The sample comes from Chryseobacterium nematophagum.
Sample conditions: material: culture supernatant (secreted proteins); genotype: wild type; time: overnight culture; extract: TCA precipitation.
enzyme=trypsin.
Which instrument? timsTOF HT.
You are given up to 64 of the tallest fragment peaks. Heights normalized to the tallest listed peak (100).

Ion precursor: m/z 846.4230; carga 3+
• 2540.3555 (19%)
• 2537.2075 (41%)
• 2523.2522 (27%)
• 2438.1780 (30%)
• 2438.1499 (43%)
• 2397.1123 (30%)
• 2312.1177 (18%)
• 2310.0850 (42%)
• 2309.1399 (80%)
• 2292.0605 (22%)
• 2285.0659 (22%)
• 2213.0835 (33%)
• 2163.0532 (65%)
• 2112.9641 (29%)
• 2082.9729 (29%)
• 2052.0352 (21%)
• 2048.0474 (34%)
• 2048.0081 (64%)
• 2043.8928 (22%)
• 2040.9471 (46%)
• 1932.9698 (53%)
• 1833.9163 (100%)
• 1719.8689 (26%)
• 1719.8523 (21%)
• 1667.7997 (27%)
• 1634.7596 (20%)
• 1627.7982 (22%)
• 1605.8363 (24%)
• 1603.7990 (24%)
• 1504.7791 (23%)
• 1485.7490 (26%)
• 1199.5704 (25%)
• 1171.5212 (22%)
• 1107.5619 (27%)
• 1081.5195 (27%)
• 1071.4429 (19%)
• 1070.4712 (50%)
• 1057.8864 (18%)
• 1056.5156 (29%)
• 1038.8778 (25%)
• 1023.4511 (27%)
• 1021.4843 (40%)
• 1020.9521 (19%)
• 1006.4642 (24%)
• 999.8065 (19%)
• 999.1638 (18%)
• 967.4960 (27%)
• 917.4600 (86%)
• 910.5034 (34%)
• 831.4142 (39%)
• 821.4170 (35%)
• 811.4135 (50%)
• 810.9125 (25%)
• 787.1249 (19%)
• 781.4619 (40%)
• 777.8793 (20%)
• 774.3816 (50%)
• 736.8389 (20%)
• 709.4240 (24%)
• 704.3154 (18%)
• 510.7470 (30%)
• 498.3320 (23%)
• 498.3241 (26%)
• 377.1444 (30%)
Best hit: VEFNDVNVDN[Deamidated]GILYAVGGDKNGAR
Conf.: 70%
Could also be: another sequence or form (30%)
Measured neutral mass: 2536.247 Da
Fragment ions:
774.3816  y8
1107.5619  y11
810.9125  y16^2
1719.8689  y17
1833.9163  y18
917.4600  y18^2
1932.9698  y19
2048.0081  y20
1081.5195  y21^2
2309.1399  y22
2438.1499  y23
704.3154  b6
2292.0605  b22
1603.7990  y16-NH3
377.1444  int(FND)